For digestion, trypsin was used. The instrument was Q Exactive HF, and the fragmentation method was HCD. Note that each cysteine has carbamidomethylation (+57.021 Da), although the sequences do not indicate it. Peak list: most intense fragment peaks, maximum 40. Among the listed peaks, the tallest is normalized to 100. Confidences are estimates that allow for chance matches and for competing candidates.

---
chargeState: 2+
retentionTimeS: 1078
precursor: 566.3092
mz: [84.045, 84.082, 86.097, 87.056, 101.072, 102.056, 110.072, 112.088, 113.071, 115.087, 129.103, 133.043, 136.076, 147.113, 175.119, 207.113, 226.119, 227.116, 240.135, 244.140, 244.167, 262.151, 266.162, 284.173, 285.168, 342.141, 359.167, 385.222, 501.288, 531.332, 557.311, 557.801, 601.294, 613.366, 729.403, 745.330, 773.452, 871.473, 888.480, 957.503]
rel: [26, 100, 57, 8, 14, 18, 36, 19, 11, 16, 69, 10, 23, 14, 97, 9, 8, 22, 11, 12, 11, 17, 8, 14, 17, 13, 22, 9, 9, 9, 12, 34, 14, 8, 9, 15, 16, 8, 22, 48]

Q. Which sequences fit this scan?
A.
- SRDLEKLDR (99%)

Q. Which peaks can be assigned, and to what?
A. imm E-H2O = 84.05, imm K-NH3 = 84.08, imm L/I = 86.10, imm E = 102.06, imm R-NH3 = 112.09, y1+ = 175.12, b2-NH3+ = 227.12, b2+ = 244.14, b3-NH3+ = 342.14, b3+ = 359.17, y3-H2O+ = 385.22, parent-NH3++ = 557.80, b5+ = 601.29, y6+ = 773.45, y7+ = 888.48, b8+ = 957.50

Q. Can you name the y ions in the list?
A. y1, y6 and y7.

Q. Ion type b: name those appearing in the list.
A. b2, b3, b5 and b8.

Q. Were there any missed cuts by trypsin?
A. No cut occurred after R2 and K6, so the count is 2.